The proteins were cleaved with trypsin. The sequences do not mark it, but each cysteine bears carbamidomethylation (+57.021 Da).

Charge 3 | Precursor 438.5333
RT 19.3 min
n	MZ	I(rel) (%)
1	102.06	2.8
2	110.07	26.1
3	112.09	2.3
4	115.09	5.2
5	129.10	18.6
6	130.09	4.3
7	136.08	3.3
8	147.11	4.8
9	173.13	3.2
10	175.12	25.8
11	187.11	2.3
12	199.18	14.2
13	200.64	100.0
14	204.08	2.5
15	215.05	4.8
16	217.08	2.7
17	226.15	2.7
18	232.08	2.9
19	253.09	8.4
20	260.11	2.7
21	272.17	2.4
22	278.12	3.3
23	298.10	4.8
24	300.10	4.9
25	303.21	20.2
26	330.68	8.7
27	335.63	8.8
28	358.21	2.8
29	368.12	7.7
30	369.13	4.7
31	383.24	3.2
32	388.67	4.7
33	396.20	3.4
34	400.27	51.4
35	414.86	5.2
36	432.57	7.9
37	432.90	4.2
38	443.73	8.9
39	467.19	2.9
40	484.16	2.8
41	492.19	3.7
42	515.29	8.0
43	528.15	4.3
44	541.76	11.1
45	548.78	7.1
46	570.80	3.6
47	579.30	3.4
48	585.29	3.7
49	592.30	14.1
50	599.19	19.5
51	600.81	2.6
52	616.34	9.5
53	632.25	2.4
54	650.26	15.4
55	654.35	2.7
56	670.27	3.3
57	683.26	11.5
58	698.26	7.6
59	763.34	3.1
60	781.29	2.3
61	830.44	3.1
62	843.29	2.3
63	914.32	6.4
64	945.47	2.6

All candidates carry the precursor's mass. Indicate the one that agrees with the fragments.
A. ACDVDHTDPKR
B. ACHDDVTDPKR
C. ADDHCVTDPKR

Answer: B

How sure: 0.99
Matched peaks: 200.64 is y3 2+, 400.27 is y3, 110.07 is imm H, 175.12 is y1, 303.21 is y2, 599.19 is b5, 541.76 is y9 2+, 616.34 is y5, 253.09 is internal HD, 515.29 is y4, 368.12 is internal HDD, 698.26 is b6, 914.32 is b8, 414.86 is y10 3+, 300.10 is b5 2+, 298.10 is internal CH, 369.13 is b3, 528.15 is internal CHDD, 670.27 is a6, 383.24 is y3-NH3, 830.44 is y7, 232.08 is b2, 467.19 is internal HDDV, 484.16 is b4, 358.21 is y6 2+, 226.15 is internal PK, 217.08 is internal TD, 945.47 is y8, 204.08 is a2, 781.29 is b7-H2O, 112.09 is imm R-NH3